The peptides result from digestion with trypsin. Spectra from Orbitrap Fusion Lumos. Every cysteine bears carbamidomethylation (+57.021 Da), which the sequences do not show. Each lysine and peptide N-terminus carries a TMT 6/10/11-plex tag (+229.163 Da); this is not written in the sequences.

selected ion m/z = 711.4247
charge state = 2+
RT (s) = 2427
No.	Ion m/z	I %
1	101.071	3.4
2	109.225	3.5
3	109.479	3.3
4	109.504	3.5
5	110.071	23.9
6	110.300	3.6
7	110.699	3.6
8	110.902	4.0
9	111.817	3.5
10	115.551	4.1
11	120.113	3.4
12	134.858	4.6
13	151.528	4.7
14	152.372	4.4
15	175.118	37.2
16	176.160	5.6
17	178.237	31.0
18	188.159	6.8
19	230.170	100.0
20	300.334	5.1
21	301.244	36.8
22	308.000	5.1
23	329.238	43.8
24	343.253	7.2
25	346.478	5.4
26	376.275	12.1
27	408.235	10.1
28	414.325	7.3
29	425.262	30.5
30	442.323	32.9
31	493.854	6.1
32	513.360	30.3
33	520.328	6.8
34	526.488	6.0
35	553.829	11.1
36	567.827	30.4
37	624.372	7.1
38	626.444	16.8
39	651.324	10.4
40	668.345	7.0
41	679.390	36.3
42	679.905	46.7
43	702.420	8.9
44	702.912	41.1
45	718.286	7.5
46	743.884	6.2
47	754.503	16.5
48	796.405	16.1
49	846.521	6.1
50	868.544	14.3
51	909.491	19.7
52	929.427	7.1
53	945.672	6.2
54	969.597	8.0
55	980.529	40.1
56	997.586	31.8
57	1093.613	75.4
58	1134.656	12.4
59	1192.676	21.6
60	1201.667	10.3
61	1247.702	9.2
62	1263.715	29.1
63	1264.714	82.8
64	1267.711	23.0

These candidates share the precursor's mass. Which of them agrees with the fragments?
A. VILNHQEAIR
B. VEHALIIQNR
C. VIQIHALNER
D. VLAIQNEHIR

D = VLAIQNEHIR.

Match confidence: high
Fragment ions: 230.17 = tag ion; 1093.61 = y9; 329.24 = b1; 702.91 = precursor-NH3(2+); 980.53 = y8; 175.12 = y1; 301.24 = a1; 442.32 = b2; 997.59 = b7; 425.26 = y3; 567.83 = b8(2+); 513.36 = b3; 110.07 = immonium H; 909.49 = y7; 626.44 = b4; 754.50 = b5; 796.41 = y6; 868.54 = b6; 1134.66 = b8; 651.32 = y5-NH3; 408.24 = y3-NH3; 702.42 = precursor-H2O(2+); 969.60 = a7; 414.33 = a2; 624.37 = b9(2+); 668.35 = y5; 101.07 = immonium Q